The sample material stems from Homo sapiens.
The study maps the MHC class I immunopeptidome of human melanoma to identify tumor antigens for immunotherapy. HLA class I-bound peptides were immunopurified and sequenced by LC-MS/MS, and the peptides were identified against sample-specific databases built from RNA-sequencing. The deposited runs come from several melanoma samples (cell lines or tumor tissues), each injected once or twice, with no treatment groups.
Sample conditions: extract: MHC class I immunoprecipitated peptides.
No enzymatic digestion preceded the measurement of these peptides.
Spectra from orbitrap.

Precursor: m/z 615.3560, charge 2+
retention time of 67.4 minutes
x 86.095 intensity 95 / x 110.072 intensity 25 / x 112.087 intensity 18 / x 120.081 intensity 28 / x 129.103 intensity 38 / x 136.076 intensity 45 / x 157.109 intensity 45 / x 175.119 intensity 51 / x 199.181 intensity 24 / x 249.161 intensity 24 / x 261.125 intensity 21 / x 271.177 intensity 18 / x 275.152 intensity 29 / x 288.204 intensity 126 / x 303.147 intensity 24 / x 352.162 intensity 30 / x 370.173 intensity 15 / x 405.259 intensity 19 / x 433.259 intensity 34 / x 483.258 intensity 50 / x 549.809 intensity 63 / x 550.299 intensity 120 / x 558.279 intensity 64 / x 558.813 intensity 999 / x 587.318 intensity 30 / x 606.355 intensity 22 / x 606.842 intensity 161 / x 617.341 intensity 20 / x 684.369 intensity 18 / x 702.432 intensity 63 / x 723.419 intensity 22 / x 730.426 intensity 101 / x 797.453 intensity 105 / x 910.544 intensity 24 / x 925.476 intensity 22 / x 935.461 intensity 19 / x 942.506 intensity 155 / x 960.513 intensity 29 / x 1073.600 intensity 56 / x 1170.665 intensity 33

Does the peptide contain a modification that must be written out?
No, none.

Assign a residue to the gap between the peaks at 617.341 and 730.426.
It works out to 113.085, which fits leucine or isoleucine (L/I) (residue mass 113.084).

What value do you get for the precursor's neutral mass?
1228.697 Da, from (m/z − 1.00728) × 2.

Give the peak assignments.
288.204 = y2, 797.453 = y7, 910.544 = y8, 1073.600 = y9, 433.259 = b3, 617.341 = b5, 730.426 = b6, 942.506 = b8, 549.809 = b9(2+), 271.177 = y2-NH3, 483.258 = y4-NH3, 303.147 = b2-NH3, 925.476 = b8-NH3, 405.259 = a3, 702.432 = a6, 606.355 = prec-H2O(2+), 606.842 = prec-NH3(2+), 86.095 = immonium L/I, 112.087 = immonium R-NH3, 136.076 = immonium Y

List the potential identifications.
RYIPSLPDRI (prob. 99%)